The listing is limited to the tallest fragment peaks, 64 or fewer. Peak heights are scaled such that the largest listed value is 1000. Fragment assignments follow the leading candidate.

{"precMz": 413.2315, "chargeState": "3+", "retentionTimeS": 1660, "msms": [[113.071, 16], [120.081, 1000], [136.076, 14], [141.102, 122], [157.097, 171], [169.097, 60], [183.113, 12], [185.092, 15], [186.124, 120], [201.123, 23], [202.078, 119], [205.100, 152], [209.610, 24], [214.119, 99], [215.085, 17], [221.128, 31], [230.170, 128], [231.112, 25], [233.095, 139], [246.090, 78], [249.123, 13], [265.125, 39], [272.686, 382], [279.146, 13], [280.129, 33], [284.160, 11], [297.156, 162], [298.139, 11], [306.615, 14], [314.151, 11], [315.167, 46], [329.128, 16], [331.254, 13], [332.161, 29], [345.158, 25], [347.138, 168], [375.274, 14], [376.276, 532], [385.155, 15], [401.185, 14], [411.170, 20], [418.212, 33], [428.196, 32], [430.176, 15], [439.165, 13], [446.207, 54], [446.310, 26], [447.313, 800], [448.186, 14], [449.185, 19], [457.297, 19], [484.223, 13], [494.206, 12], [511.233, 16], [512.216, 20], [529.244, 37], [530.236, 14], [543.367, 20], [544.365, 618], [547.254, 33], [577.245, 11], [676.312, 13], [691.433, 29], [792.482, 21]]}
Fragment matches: imm(F) (120.081) | int PA-CO (141.102) | int PA (169.097) | int VT-H2O (183.113) | int NV-CO (186.124) | int VT (201.123) | a2 (205.100) | int NV (214.119) | b2-H2O (215.085) | int TF-CO (221.128) | intact tag (230.170) | int TF-H2O (231.112) | b2 (233.095) | int MN (246.090) | int TF (249.123) | y3 2+ (272.686) | int NVT-H2O (297.156) | int NVT (315.167) | b3-H2O (329.128) | int MNV (345.158) | b3 (347.138) | y1 (376.276) | a4 (418.212) | b4-H2O (428.196) | b4 (446.207) | y2 (447.313) | b5-H2O (529.244) | y3 (544.365) | b5 (547.254) | b6-H2O (676.312) | y4 (691.433) | y5 (792.482)
Peptide: TMNVTFPAK(+229.16) [99%]
Modifications: a TMT 6/10/11-plex tag on K9
Theoretical neutral mass: 1236.6739 Da
Precursor error: -1.0 ppm
Bond coverage: 7 of 8
Neutral mass: 1236.673 Da

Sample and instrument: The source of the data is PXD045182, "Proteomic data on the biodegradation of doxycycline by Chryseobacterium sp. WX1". Sampled organism(s): Chryseobacterium sp. P567. The protease here was trypsin. The peptide ions were fragmented by HCD; the mass spectrometer was Orbitrap Exploris 480.